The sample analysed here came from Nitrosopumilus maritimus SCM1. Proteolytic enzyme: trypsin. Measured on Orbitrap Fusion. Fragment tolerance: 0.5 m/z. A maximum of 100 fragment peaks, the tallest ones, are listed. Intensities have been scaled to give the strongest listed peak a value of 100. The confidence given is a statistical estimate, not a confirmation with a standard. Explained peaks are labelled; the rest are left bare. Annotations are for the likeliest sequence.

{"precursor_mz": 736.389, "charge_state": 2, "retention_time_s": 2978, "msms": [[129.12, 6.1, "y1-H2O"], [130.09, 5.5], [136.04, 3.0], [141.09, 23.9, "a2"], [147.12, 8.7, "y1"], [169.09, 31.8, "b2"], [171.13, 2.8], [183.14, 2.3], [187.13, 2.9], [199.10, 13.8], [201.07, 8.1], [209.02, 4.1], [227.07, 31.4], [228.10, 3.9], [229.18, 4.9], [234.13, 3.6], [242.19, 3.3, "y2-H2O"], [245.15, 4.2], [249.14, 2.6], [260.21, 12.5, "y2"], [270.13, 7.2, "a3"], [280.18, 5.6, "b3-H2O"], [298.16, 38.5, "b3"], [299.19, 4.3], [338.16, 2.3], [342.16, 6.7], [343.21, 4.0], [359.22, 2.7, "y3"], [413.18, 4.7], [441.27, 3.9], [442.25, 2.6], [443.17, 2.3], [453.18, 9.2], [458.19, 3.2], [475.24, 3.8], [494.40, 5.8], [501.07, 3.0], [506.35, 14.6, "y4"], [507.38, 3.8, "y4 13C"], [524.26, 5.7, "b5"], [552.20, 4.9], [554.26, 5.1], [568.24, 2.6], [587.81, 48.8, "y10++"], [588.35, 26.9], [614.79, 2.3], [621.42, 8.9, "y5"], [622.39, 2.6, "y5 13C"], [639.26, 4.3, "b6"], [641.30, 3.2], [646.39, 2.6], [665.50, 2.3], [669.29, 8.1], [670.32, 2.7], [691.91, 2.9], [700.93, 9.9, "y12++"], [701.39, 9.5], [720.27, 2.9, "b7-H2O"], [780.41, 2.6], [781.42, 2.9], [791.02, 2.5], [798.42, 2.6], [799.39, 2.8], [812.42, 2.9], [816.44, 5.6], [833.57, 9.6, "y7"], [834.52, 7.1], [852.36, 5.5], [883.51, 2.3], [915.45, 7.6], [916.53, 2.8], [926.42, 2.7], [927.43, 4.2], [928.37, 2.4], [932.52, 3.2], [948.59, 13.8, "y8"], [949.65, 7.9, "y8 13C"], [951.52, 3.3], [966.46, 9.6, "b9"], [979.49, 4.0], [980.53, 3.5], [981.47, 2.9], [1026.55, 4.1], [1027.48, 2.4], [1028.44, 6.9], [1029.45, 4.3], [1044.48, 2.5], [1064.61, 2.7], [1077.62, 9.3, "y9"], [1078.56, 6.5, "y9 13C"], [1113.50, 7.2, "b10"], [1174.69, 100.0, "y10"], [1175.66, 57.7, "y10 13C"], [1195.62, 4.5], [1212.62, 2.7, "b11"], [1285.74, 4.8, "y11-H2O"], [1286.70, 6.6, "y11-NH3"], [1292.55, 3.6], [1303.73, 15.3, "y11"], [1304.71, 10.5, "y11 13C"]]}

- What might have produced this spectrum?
  APEPEDVLDFVLK [0.99]

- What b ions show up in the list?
  b2, b3, b5, b6, b9, b10 and b11.